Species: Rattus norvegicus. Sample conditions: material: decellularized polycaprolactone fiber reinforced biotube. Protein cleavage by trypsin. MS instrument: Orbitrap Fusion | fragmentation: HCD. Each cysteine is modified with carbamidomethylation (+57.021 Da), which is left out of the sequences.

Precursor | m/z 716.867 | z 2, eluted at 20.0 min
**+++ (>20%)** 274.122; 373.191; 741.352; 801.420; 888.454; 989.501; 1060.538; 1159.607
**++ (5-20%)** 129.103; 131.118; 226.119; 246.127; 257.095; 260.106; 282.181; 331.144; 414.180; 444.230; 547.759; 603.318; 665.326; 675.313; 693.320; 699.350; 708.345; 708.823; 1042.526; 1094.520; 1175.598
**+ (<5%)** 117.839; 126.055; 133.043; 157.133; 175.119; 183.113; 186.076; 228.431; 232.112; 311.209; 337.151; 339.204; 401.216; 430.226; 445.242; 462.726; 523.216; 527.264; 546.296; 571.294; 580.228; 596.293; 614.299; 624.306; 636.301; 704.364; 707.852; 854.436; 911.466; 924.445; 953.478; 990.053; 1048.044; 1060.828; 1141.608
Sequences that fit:
#1 LCVATSPTGTAQAR	very high, 99%
PTMs: only the fixed ones | Molecular formula: C58H101N19O21S | Calculated mass: 1431.7140 Da | Intensity explained: 65% | Bond coverage: 9 of 13 | Species: Rattus norvegicus | Residues the ladder does not order: L1-C2, T10-A13
Peak assignments:
133.043 → imm(C(cam))
175.119 → y1
232.112 → internal CV-CO
246.127 → a2
260.106 → internal CV
274.122 → b2
331.144 → internal CVA
373.191 → b3
401.216 → y8(2+)
444.230 → b4
527.264 → b5-H2O
546.296 → y5
603.318 → y6
614.299 → b6-H2O
704.364 → y7
707.852 → parent-H2O(2+)
708.345 → parent-NH3(2+)
801.420 → y8
888.454 → y9
989.501 → y10
1042.526 → y11-H2O
1060.538 → y11
1159.607 → y12